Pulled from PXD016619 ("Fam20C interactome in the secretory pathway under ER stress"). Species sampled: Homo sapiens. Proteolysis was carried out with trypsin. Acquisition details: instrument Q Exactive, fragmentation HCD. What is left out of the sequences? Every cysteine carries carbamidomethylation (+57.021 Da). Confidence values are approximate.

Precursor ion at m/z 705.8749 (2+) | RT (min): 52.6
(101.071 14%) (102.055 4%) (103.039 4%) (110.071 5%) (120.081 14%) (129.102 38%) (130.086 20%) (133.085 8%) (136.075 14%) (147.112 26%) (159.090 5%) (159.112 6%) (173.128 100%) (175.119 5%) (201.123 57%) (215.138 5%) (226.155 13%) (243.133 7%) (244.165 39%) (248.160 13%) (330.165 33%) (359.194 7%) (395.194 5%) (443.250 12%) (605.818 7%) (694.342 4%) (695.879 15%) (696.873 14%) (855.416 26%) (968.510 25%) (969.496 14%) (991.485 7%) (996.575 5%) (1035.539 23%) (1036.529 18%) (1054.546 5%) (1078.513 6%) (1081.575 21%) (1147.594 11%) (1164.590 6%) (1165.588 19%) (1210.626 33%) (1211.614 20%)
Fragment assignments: [(147.112, "y1"), (248.160, "y2"), (855.416, "y8"), (968.510, "y9"), (1081.575, "y10"), (1210.626, "y11"), (605.818, "y11²⁺"), (201.123, "b2"), (330.165, "b3"), (443.250, "b4"), (1035.539, "b10"), (129.102, "y1-H2O"), (130.086, "y1-NH3"), (359.194, "y3-NH3"), (694.342, "y6-NH3"), (173.128, "a2"), (696.873, "parent-H2O²⁺"), (215.138, "internal EL-CO"), (243.133, "internal EL"), (101.071, "Imm-Q"), (102.055, "Imm-E")]
Possible identities: {"TVELLSGVVDQTK with a sodium ion in place of a proton (+21.982 Da); the site is not settled": 0.90}
Protein match: Electrogenic aspartate/glutamate antiporter SLC25A13, mitochondrial (SLC25A13, Q9UJS0)
Species: Homo sapiens
Observed mass: 1409.735 Da